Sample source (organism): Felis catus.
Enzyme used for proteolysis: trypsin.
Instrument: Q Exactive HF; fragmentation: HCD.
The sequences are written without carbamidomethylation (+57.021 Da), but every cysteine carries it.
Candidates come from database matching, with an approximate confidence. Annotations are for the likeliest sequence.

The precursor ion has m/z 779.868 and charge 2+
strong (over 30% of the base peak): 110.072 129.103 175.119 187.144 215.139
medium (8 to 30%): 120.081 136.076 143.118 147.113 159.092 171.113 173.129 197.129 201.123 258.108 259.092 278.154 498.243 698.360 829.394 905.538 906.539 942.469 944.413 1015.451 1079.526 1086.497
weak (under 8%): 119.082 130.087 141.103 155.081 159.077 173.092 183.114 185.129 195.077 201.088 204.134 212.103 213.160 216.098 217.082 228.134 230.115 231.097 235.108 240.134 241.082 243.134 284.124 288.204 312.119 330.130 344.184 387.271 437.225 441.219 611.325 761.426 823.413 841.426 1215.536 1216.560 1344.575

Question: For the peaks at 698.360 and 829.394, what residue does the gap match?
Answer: Peak-to-peak difference 131.034; matches methionine (M), residue mass 131.040.

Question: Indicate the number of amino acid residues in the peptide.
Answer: It contains 14 residues.

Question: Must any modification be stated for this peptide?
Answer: Modifications to report: none.

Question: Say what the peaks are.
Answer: a2 (187.14) | b2 (215.14) | y1-H2O (129.10) | Imm-Y (136.08) | y4 (498.24) | y1 (147.11) | y2 (278.15) | y9 (1015.45) | y7 (829.39) | y6 (698.36) | AAD internal (258.11) | b2-H2O (197.13) | y10 (1086.50) | y8 (944.41) | y1-NH3 (130.09) | EEA-H2O internal (312.12) | y3 (441.22) | y12 (1344.58) | y5 (611.33) | b3 (344.18) | y11 (1215.54) | EEA internal (330.13)

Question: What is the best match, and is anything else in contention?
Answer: {"TLEEAADMSLGYMK": 0.99}

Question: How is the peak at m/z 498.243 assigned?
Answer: mz=498.243; ion=y4; description=the last 4 residues (GYMK), charge 1+

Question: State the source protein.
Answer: Isoaspartyl peptidase/L-asparaginase (ASRGL1, A0ABI8ARW8), residues 418 to 431.